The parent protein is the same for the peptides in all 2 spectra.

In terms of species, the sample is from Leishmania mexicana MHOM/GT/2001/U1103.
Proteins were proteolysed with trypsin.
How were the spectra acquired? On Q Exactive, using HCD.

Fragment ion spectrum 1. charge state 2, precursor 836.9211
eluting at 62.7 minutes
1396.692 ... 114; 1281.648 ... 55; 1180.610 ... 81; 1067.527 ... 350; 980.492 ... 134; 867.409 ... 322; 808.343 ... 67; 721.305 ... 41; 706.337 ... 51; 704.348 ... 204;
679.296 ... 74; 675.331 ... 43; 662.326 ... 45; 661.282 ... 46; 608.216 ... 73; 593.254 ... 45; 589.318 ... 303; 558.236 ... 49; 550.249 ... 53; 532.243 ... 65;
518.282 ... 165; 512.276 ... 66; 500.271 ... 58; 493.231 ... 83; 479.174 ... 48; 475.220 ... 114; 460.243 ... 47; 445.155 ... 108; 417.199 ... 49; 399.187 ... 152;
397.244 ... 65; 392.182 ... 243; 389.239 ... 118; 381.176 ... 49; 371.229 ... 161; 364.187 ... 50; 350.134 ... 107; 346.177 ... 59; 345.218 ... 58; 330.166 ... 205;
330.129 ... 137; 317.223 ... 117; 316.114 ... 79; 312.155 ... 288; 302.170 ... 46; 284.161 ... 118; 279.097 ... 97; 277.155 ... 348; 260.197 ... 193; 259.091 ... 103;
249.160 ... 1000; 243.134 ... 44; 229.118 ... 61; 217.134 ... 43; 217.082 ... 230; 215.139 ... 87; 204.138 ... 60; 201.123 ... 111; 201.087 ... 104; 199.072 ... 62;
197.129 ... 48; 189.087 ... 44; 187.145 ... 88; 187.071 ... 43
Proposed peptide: YLDTLSLYDAEELK
Confidence in the match: 99%
Annotation: int(DA) at 187.071; int(TL-CO) at 187.145; int(DT-CO) at 189.087; int(TL-H2O) at 197.129; int(DT-H2O) at 199.072; int(AE) at 201.087; int(LS) at 201.123; int(TL) at 215.139; int(DT) at 217.082; int(LD) at 229.118; int(EL) at 243.134; a2 at 249.160; int(EE) at 259.091; y2 at 260.197; b2 at 277.155; int(YD) at 279.097; int(TLS-H2O) at 284.161; int(TLS) at 302.170; int(LDT-H2O) at 312.155; int(DAE) at 316.114; int(AEE) at 330.129; int(LDT) at 330.166; int(YDA) at 350.134; a3 at 364.187; y3-H2O at 371.229; y3 at 389.239; b3 at 392.182; int(DTLS) at 417.199; int(DAEE) at 445.155; b4-H2O at 475.220; int(YDAE) at 479.174; b4 at 493.231; y4-H2O at 500.271; y4 at 518.282; y5 at 589.318; b6-H2O at 675.331; y6 at 704.348; y7 at 867.409; y8 at 980.492; y9 at 1067.527; y10 at 1180.610; y11 at 1281.648; y12 at 1396.692

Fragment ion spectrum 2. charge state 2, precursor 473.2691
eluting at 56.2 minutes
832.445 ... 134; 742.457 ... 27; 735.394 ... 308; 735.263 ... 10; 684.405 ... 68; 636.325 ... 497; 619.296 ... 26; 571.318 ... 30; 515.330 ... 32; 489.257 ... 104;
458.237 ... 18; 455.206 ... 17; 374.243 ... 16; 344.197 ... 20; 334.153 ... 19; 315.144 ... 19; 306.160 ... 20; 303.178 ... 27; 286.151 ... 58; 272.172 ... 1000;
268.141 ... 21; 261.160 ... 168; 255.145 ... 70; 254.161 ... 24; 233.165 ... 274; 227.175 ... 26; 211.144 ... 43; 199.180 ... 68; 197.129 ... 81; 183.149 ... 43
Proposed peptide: LPVFWQR
Confidence in the match: 99%
Annotation: a2 at 183.149; b2 at 211.144; y2-NH3 at 286.151; y2 at 303.178; int(PVF) at 344.197; y3 at 489.257; y4-NH3 at 619.296; y4 at 636.325; y5 at 735.394; y6 at 832.445
Apparently also in the isolation window: FLLIADPR, charge 2, m/z 472.78; its peaks: b2 at 261.160; y2 at 272.172; b3 at 374.243; y4 at 458.237; y5 at 571.318; y6 at 684.405

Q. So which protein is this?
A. Uncharacterized protein (LMXM_36_6760, E9AUB1).

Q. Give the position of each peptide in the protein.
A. LPVFWQR (80-86), YLDTLSLYDAEELK (242-255).

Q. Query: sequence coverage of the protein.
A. Residues covered: 21; residues in the protein: 258; coverage: 8%.